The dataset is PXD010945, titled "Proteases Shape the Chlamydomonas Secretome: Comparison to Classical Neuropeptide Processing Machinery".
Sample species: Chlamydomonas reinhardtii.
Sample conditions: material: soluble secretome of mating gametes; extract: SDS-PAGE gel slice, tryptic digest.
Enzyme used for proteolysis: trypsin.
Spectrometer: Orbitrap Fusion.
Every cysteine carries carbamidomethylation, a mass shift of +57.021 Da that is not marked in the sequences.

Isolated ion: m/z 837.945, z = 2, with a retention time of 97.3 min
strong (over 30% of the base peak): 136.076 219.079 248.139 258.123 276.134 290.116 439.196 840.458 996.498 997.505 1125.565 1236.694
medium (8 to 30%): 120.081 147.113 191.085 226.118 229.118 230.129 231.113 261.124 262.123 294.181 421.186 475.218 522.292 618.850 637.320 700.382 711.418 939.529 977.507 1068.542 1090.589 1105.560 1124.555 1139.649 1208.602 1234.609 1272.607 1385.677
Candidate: QFYPSLVEGGSHLLK
Conf.: 99%
Alternative assignments: none
Explained intensity: 48%; Bond coverage: 7 of 14; Taxon: Chlamydomonas reinhardtii; Observed mass: 1673.875 Da
Peak identities: y1 +K = 147.113, y7 = 711.418, y8 +E = 840.458, y9 +V = 939.529, y11 +SL = 1139.649, y12 +P = 1236.694, y12^2+ = 618.850, y13^2+ +Y = 700.382, b2 +QF = 276.134, b3 +Y = 439.196, b2-H2O = 258.123, b3-H2O = 421.186, a2 = 248.139, int VE = 229.118, int YP = 261.124, immonium F = 120.081, immonium Y = 136.076
Apparently also in the isolation window: M[+15.9949]AALM[+15.9949]GAPYVDVEFK (2+), giving b2 = 219.079, b3 = 290.116, y2 = 294.181, y4 = 522.292, y5 = 637.320, y8 = 996.498, y10 = 1124.555